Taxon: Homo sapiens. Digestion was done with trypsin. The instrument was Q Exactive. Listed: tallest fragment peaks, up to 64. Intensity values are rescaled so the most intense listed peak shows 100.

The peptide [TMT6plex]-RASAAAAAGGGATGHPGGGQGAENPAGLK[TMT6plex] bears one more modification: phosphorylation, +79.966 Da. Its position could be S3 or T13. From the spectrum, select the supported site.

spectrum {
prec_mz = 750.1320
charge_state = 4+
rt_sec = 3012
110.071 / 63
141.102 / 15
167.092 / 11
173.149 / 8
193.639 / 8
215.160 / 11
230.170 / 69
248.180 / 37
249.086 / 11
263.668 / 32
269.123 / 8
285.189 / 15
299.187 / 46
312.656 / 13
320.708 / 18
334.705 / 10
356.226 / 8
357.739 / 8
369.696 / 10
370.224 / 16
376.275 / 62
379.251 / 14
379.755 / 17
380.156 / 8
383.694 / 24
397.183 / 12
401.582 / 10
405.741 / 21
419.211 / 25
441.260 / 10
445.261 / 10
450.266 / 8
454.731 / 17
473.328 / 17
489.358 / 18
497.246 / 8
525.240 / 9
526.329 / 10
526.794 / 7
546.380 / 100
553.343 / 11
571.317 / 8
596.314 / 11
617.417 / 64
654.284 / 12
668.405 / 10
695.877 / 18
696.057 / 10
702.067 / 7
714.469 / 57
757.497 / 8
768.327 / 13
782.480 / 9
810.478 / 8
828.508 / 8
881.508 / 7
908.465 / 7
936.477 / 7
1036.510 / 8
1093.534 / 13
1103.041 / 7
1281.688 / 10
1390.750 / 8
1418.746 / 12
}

The site is S3, that is, [TMT6plex]-RAS[Phospho]AAAAAGGGATGHPGGGQGAENPAGLK[TMT6plex]. Judged by b5++ at 383.694, b6++ at 419.211 and b7++ at 454.731, the fit is to S3 and not to T13.

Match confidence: firm
Annotated peaks: 376.275 y1 +K[TMT6plex], 489.358 y2 +L, 546.380 y3 +G, 617.417 y4 +A, 714.469 y5 +P, 357.739 y5++, 828.508 y6 +N, 193.639 b1++ +[TMT6plex]-R, 312.656 b3++ +AS[Phospho], 383.694 b5++ +AA, 419.211 b6++ +A, 454.731 b7++ +A, 1036.510 b9 +AG, 1093.534 b10 +G, 526.329 b3-H3PO4, 263.668 b3-H3PO4++, 299.187 b4-H3PO4++, 668.405 b5-H3PO4, 334.705 b5-H3PO4++, 370.224 b6-H3PO4++, 810.478 b7-H3PO4, 405.741 b7-H3PO4++, 881.508 b8-H3PO4, 441.260 b8-H3PO4++, 526.794 b11-H3PO4++, 1281.688 b14-H3PO4, 1418.746 b15-H3PO4, 936.477 b21-H3PO4++, 596.314 a3, 269.123 internal PGGG, 397.183 internal PGGGQ, 110.071 immonium H, 230.170 whole tag